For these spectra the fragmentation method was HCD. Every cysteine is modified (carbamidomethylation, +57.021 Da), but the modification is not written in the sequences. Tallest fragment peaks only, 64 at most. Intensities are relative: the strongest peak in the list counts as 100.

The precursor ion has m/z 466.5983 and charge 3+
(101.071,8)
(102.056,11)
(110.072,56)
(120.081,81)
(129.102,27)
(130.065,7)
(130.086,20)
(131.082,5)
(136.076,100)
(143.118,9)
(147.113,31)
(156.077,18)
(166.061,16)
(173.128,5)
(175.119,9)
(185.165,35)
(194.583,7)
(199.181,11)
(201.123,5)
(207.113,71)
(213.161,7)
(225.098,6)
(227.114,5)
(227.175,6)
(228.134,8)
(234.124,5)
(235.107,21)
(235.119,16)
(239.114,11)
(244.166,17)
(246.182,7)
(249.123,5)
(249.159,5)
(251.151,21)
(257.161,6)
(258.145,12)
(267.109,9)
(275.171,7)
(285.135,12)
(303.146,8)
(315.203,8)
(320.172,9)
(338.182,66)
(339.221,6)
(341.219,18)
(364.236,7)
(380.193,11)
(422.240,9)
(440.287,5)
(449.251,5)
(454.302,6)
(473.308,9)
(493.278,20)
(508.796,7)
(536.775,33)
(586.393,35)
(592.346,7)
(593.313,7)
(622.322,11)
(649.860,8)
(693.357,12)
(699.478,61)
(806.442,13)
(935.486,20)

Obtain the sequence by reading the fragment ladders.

The precursor is at m/z 466.5983, its charge is 3+, and its neutral mass is 1396.773 Da.

y series (read from the C-terminus; start 19.018, water plus a proton):
y1 147.113: +128.095 = K
y2 275.171: +128.058 = Q
y3 422.240: +147.069 = F
y4 493.278: +71.038 = A
y5 622.322: +129.044 = E
y6 693.357: +71.035 = A
y7 806.442: +113.085 = L/I
y8 935.486: +129.044 = E
Whole peptide (MH+) minus the last y ion: 462.29 = an unresolved gap

b ladder, read from the N-terminal end, beginning with a proton (1.007):
b2 213.161: +212.154 = a gap, perhaps L/I + V
b 592.346: +379.185 = an unresolved gap

Joining the ladders at b 213.161 and y 935.486: 250.14 = a gap, perhaps H + L/I

From these steps alone: {212.154}{250.14}ELAEAFQK. L = Leu or Ile.

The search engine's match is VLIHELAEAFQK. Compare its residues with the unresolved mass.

212.154: VL, 212.152 by calculation
250.14: IH, 250.143 by calculation
Whole peptide: calculated 1396.771 Da, measured 1396.773.

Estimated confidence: 99%
Fragment ions:
147.113 y1
275.171 y2
422.240 y3
493.278 y4
622.322 y5
693.357 y6
806.442 y7
935.486 y8
536.775 y9++
593.313 y10++
649.860 y11++
213.161 b2
592.346 b5
129.102 y1-H2O
130.086 y1-NH3
257.161 y2-H2O
258.145 y2-NH3
185.165 a2
199.181 internal LI-CO
227.175 internal LI
239.114 internal HE-CO
251.151 internal IH
267.109 internal HE
364.236 internal LIH
380.193 internal IHE
101.071 imm(Q)
102.056 imm(E)
110.072 imm(H)
120.081 imm(F)